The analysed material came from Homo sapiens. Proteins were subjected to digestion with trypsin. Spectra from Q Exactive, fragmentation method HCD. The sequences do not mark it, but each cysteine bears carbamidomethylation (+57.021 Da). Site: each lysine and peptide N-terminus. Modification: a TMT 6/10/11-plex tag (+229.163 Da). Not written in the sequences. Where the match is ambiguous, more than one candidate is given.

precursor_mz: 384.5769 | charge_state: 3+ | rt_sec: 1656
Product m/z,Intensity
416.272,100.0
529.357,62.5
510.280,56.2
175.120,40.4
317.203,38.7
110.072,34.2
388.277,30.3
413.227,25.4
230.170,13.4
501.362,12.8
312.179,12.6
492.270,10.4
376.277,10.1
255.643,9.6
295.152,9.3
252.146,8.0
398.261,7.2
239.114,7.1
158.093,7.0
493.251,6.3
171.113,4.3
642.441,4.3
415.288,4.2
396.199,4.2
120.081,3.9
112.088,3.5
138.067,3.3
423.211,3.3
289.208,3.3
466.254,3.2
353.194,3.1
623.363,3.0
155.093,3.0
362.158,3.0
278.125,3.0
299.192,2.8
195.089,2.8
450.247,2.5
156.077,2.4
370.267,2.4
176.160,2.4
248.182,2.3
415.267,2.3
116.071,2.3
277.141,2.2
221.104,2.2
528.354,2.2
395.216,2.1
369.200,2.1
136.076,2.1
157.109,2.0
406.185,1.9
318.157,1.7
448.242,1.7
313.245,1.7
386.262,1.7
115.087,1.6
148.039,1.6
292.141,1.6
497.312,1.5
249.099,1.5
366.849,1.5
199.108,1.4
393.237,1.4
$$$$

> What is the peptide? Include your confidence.
SVLLPTHR (prob. 99%)

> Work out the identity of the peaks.
b2 (416.272); b3 (529.357); y4 (510.280); y1 (175.120); b1 (317.203); imm(H) (110.072); a2 (388.277); y3 (413.227); cleaved tag (230.170); a3 (501.362); y2 (312.179); y4-H2O (492.270); y4++ (255.643); y2-NH3 (295.152); b2-H2O (398.261); int(TH) (239.114); y1-NH3 (158.093); y4-NH3 (493.251); int(PT-CO) (171.113); b4 (642.441); y3-NH3 (396.199); imm(R-NH3) (112.088); a1 (289.208); y5 (623.363); int(TH-H2O) (221.104); y3-H2O (395.216); y1-H2O (157.109); int(PT) (199.108)

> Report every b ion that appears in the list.
b1, b2, b3 and b4.

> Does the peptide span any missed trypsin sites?
None present.

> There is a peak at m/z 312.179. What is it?
The signal at m/z 312.179 corresponds to y2, namely the last 2 residues (HR), charge 1+.

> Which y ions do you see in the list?
y1, y2, y3, y4 and y5.